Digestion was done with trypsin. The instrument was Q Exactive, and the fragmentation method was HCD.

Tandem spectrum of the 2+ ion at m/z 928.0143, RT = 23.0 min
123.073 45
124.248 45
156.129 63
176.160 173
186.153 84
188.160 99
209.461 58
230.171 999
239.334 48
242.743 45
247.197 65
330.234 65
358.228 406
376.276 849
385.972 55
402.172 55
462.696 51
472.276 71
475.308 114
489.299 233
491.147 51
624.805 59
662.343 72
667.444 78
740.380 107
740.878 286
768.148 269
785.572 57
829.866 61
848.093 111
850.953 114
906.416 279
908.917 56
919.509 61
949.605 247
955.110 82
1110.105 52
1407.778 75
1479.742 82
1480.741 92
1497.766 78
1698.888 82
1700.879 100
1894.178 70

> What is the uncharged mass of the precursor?
With 1.00728 as the proton mass, (m/z − 1.00728) × 2 = 1854.014 Da.

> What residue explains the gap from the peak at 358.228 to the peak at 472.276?
The separation is 114.048, consistent with asparagine (N) at residue mass 114.043.

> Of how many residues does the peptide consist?
The peptide is 9 residues long.

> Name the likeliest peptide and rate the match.
(+229.16)-QNW(+3.99)EDTK(+229.16)DK(+229.16)
Certainty: probable, 90%
Other candidates: none

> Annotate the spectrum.
230.171 -> tag ion | 376.276 -> y1 | 358.228 -> b1 | 740.878 -> y8-NH3++ | 906.416 -> b5 | 949.605 -> y4 | 475.308 -> y4++ | 740.380 -> b8++ | 1480.741 -> y8-NH3 | 1479.742 -> b8 | 1497.766 -> y8 | 662.343 -> b3 | 472.276 -> b2 | 330.234 -> a1 | 919.509 -> precursor-NH3++